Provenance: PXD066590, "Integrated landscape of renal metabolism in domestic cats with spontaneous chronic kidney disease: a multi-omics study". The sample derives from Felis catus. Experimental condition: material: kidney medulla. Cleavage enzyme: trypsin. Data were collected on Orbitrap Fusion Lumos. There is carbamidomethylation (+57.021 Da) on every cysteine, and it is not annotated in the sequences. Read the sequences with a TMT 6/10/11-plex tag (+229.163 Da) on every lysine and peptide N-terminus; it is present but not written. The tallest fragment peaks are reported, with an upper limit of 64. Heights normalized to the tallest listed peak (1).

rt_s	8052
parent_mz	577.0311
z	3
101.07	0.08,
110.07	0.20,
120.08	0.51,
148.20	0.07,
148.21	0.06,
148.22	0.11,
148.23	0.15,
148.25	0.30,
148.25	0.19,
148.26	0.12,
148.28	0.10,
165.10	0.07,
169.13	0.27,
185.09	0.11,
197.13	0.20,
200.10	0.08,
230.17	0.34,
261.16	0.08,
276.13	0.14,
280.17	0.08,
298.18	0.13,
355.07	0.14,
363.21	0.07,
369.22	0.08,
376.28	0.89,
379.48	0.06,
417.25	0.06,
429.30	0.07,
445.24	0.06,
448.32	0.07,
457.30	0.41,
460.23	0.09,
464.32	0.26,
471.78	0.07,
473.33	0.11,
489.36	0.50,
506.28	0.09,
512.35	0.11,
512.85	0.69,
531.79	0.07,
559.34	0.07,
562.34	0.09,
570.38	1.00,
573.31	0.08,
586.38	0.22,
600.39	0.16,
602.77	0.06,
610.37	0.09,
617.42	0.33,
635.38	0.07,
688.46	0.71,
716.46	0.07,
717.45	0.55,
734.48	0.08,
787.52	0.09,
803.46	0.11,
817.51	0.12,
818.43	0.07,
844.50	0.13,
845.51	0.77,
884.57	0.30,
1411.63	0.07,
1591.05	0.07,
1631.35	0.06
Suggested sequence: NLLFQPVAQLK, high
Mods: only the fixed ones
Error: +0.6 ppm
Matched intensity: 60%
Taxon: Felis catus
Measured neutral mass: 1728.071 Da
Peak identities: y1 at 376.28, y2 at 489.36, y3 at 617.42, y4 at 688.46, y5 at 787.52, y6 at 884.57, b2 at 457.30, b3 at 570.38, b4 at 717.45, b5 at 845.51, y3-NH3 at 600.39, a2 at 429.30, a5 at 817.51, internal PV-CO at 169.13, internal PV at 197.13, internal AQ at 200.10, internal LF at 261.16, internal FQ at 276.13, immonium Q at 101.07, immonium F at 120.08, intact tag at 230.17